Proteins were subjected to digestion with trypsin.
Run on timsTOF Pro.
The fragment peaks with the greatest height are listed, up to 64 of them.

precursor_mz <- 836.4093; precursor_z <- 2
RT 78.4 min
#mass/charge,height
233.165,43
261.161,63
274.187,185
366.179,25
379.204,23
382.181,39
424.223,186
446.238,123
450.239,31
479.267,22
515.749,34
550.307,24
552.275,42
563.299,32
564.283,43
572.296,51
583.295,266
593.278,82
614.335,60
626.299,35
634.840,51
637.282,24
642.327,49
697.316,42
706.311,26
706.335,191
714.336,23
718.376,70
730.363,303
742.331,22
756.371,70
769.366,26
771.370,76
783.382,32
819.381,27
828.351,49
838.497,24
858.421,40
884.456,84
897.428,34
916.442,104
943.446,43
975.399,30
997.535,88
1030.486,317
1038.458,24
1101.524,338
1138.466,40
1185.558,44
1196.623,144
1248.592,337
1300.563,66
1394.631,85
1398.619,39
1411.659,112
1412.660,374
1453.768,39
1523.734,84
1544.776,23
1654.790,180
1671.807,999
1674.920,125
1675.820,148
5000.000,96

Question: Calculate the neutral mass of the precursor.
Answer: Neutral mass: 1670.804 Da; formula: (m/z − 1.00728) × 2.

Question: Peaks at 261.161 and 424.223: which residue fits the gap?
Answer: The residue matching the gap of 163.062 is tyrosine (Y), residue mass 163.063.

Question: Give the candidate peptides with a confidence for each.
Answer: FLYFANWFHGDVR - almost certain

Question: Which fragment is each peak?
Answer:
a(2)	233.17
b(2)	261.16
y(2)	274.19
b(3)	424.22
y(4)	446.24
y(8)++	515.75
y(5)	583.30
a(5)	614.34
b(5)	642.33
y(11)-H2O++	697.32
y(11)++	706.34
y(6)	730.36
b(6)	756.37
y(7)	916.44
y(8)	1030.49
y(9)	1101.52
y(10)	1248.59
y(11)-NH3	1394.63
b(11)	1398.62
y(11)	1411.66
precursor	1671.81

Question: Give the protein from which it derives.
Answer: Methanethiol oxidase (XAT740_LOCUS21598, A0A814TPW3, Adineta ricciae), residues 320 to 332; number of other genes with the same peptide: 1.